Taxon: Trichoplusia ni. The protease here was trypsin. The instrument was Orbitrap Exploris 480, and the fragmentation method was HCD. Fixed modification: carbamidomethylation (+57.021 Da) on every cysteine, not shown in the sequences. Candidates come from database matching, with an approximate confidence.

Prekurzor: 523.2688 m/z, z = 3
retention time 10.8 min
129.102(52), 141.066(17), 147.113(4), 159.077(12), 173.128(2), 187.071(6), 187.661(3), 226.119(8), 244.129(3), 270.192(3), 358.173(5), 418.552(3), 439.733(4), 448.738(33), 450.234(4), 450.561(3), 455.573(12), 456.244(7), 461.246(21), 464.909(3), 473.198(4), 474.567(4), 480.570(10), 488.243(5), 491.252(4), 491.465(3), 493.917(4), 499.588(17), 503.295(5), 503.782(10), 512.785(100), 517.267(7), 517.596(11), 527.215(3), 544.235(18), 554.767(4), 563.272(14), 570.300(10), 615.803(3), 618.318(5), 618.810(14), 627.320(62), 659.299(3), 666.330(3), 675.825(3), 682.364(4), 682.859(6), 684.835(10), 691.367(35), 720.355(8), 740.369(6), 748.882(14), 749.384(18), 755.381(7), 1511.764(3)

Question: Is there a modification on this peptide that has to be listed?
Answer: Negative.

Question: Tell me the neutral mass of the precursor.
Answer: 1566.785 Da, where the mass equals 3 times (m/z − 1.00728).

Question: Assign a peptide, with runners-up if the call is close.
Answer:
#1 ADKNDIRHDRAEK (prob. 0.99)

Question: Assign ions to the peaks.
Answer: 129.102 is y1-H2O, 147.113 is y1, 159.077 is a2, 187.071 is b2, 244.129 is internal DK, 270.192 is internal IR, 358.173 is internal DKN, 418.552 is y10^3, 456.244 is y7^2, 461.246 is y11^3, 473.198 is internal DKND, 499.588 is y12^3, 503.295 is y4, 503.782 is y8-H2O^2, 512.785 is y8^2, 517.267 is parent-H2O^3, 517.596 is parent-NH3^3, 527.215 is b5-NH3, 544.235 is b5, 570.300 is y9^2, 618.318 is y5, 618.810 is y10-NH3^2, 627.320 is y10^2, 682.364 is y11-H2O^2, 682.859 is y11-NH3^2, 691.367 is y11^2, 740.369 is y12-NH3^2, 748.882 is y12^2, 749.384 is y12^2 13C, 755.381 is y6